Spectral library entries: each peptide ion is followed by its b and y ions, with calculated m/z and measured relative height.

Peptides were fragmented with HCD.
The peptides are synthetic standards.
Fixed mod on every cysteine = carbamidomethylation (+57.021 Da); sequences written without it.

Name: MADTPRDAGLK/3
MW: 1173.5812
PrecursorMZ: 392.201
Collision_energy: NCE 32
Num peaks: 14
147.113 100 y1+
203.085 12 b2+
260.197 14 y2+
317.218 10 y3+
318.112 2 b3+
378.722 24 y7++
388.255 49 y4+
429.246 64 y8++
486.759 61 y9++
522.278 87 y10++
659.383 2 y6+
756.436 28 y7+
857.484 6 y8+
972.511 5 y9+

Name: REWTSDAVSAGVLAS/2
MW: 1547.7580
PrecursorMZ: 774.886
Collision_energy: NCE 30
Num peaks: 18
106.050 1 y1+
177.087 3 y2+
290.171 2 y3+
423.691 3 b7++
473.225 8 b8++
516.741 7 b9++
573.278 1 b4+
580.770 21 b11++
604.330 1 y7+
630.304 4 b12++
774.436 100 y9+
846.374 8 b7+
945.442 16 b8+
1032.474 4 b9+
1103.512 4 b10+
1160.533 27 b11+
1259.601 20 b12+
1372.686 3 b13+

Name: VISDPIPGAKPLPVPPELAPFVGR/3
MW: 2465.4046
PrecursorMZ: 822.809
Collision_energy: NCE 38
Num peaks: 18
175.119 41 y1+
213.160 55 b2+
232.140 9 y2+
415.219 13 b4+
493.277 34 y9++
512.271 19 b5+
541.803 96 y10++
575.330 54 y5+
646.367 30 y6+
759.451 45 y7+
850.467 9 b9+
888.494 28 y8+
921.535 19 y18++
985.547 82 y9+
1075.615 9 b11+
1082.599 100 y10+
1278.720 46 y12+
1488.857 58 y14+

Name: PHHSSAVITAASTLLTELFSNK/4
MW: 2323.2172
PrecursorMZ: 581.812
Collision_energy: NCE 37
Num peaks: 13
235.119 25 b2+
261.156 51 y2+
348.188 64 y3+
465.743 49 b9++
495.256 65 y4+
501.262 58 b10++
536.780 42 b11++
608.340 52 y5+
617.279 50 b6+
716.347 96 b7+
737.383 48 y6+
838.430 100 y7+
951.515 31 y8+

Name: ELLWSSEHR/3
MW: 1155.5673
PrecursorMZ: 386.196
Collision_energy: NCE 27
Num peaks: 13
156.593 2 y2++
175.119 23 y1+
243.134 6 b2+
264.630 16 y4++
308.146 59 y5++
312.178 25 y2+
401.186 41 y6++
441.220 16 y3+
457.728 12 y7++
514.270 1 y8++
528.253 39 y4+
615.284 100 y5+
801.364 15 y6+

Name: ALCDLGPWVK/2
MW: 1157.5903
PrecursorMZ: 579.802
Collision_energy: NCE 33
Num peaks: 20
147.113 29 y1+
185.128 50 b2+
246.181 20 y2+
293.671 1 y5++
345.159 15 b3+
350.213 1 y6++
432.261 6 y3+
460.186 16 b4+
487.742 32 y8++
529.313 43 y4+
544.284 4 y9++
573.270 2 b5+
586.335 94 y5+
630.292 2 b6+
699.419 58 y6+
814.446 63 y7+
913.424 1 b8+
974.476 100 y8+
1012.492 1 b9+
1087.560 1 y9+

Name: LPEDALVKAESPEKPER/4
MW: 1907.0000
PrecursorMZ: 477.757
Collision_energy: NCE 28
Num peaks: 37
175.119 2 y1+
201.111 1 y3++
211.144 2 b2+
265.158 1 y4++
304.162 1 y2+
340.187 1 b3+
378.206 4 y6++
390.875 2 y10+++
401.214 9 y3+
421.722 7 y7++
423.898 1 y11+++
455.214 1 b4+
461.593 1 y12+++
485.272 4 y13+++
486.243 1 y8++
521.762 8 y9++
523.614 4 y14+++
526.251 5 b5+
529.309 3 y4+
566.628 15 y15+++
577.309 1 b11++
585.809 11 y10++
598.979 100 y16+++
635.344 6 y11++
639.335 1 b6+
658.352 1 y5+
690.356 1 b13++
691.886 3 y12++
727.404 4 y13++
738.403 1 b7+
755.405 4 y6+
784.918 11 y14++
842.437 2 y7+
849.439 6 y15++
971.479 1 y8+
1042.516 2 y9+
1170.611 1 y10+

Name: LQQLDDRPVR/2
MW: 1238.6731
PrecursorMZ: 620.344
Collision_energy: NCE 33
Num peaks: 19
175.119 72 y1+
242.150 63 b2+
274.187 1 y2+
321.688 89 y5++
370.208 37 b3+
371.240 55 y3+
379.201 5 y6++
435.743 4 y7++
483.293 6 b4+
499.773 21 y8++
527.341 100 y4+
563.802 19 y9++
598.320 21 b5+
642.368 47 y5+
713.346 24 b6+
757.395 6 y6+
869.448 18 b7+
998.538 8 y8+
1065.569 21 b9+